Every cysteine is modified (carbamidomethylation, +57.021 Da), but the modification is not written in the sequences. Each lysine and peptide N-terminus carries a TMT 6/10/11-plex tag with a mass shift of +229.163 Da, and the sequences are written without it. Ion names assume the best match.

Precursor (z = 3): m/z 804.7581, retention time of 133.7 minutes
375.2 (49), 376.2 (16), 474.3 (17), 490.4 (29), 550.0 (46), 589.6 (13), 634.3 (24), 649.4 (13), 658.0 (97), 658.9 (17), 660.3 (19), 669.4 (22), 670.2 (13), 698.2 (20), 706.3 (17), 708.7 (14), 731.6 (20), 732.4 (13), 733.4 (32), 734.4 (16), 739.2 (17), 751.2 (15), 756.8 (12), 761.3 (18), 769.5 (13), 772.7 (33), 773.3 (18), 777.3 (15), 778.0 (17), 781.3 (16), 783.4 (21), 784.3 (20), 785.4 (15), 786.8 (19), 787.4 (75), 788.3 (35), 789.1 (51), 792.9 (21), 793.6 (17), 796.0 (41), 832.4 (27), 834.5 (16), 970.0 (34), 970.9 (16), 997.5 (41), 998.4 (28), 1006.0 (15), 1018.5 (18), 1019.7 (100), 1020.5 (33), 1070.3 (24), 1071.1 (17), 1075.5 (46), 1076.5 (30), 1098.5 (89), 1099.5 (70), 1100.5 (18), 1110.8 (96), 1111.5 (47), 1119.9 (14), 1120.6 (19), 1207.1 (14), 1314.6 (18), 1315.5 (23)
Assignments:
  375.2 y3
  376.2 y3 iso1
  474.3 y4
  634.3 b3
  658.0 y13++
  660.3 b10-H2O++
  669.4 b10++
  698.2 b11++
  733.4 b4
  734.4 b4 iso1
  832.4 y7
  834.5 b5
  970.0 b16++
  997.5 b6
  998.4 b6 iso1
  1018.5 y9
  1019.7 b17++
  1070.3 b18++
  1075.5 y10
  1076.5 y10 iso1
  1098.5 b7
  1099.5 b7 iso1
  1110.8 b19-H2O++
  1119.9 b19++
  1314.6 y13
Best match: QYLVTYTPAAGGETQEVTVR - confident, 99%
Modifications: only the fixed ones
Formula: C104[13C]4H171N26[15N]O35
Calculated mass: 2411.2535 Da
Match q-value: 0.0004
Order not fixed by the main ion series: Q1-L3, P8-A10, G12-E13, T14-E16

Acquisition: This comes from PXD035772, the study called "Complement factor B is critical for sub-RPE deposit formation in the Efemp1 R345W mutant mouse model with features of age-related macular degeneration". The sample derives from Mus musculus. Peptides were generated by digestion with trypsin. The fragmentation method was CID, and the measurements were made on Orbitrap Fusion Lumos. The fragment scans are low resolution (about ±0.5 m/z).